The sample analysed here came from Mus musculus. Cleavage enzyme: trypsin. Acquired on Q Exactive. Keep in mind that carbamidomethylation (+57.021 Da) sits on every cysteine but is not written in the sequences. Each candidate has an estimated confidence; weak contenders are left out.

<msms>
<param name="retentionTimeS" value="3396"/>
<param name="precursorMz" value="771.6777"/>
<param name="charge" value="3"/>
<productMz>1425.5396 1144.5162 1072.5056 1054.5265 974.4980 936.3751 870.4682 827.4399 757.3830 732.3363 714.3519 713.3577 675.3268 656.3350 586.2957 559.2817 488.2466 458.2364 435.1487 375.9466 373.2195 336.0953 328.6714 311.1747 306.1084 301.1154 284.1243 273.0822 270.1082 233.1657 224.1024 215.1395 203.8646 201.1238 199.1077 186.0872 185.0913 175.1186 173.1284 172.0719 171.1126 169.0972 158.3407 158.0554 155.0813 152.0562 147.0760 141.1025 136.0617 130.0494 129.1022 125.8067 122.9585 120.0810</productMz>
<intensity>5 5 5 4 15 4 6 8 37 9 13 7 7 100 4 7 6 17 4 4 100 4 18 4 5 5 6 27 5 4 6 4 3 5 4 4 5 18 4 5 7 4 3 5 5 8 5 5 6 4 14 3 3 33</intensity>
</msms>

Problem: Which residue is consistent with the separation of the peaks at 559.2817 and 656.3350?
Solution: Gap 97.0533: proline (P), residue mass 97.0528.

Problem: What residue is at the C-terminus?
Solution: R, that is, arginine.

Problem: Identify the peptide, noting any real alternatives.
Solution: APS[+79.9663]PGPWGPEGGADSLTPADPTR [0.95]; or APSPGPWGPEGGADS[+79.9663]LTPADPTR [0.05]

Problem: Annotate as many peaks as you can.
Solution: 656.3350: y6, 373.2195: y3, 757.3830: y7, 175.1186: y1, 328.6714: y6^2+, 675.3268: b7-H3PO4, 559.2817: y5, 171.1126: internal-TP-CO, 870.4682: y8, 488.2466: y4, 284.1243: internal-GPE, 155.0813: internal-PG, 201.1238: internal-SL, 1425.5396: b15-H2O, 301.1154: internal-GGAD, 141.1025: a2, 215.1395: internal-LT, 169.0972: b2, 173.1284: internal-SL-CO, 186.0872: internal-GGA, 336.0953: b3, 199.1077: internal-TP